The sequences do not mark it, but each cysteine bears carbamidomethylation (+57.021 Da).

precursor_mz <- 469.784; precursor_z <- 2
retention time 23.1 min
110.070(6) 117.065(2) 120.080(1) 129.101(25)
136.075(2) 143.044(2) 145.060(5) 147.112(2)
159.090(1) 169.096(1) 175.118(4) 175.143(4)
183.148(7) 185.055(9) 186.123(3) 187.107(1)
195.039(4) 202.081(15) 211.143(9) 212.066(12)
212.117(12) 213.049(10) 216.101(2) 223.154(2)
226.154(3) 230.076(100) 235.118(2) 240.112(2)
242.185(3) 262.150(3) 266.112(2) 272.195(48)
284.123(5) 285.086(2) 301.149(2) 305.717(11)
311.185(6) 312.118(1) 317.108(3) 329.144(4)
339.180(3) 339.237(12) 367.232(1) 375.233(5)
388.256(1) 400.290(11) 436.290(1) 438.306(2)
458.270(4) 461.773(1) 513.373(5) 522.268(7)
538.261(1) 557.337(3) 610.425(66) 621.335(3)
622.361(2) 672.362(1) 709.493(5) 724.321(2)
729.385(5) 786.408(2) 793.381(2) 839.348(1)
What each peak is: y1-H2O+ (129.101), y1+ (147.112), int. PL-CO (183.148), a2+ (202.081), int. PL (211.143), b2-H2O+ (212.066), b2-NH3+ (213.049), y2-H2O+ (226.154), b2+ (230.076), a3+ (301.149), y5++ (305.717), b3-NH3+ (312.118), b3+ (329.144), y3+ (400.290), y4+ (513.373), y5+ (610.425), y6+ (709.493)
Call: DNVPLK(+28.03)PK, 0.60 / DNVPLKPK(+28.03), 0.05
Observed mass: 937.553 Da

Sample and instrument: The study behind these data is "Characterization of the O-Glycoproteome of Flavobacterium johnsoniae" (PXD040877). Organism of origin: Flavobacterium johnsoniae UW101. Experimental condition: strain: UW101; material: soluble fraction; extract: SDS-PAGE gel bands, trypsin digest. The peptides result from digestion with trypsin. Instrument of acquisition: Orbitrap Fusion Lumos.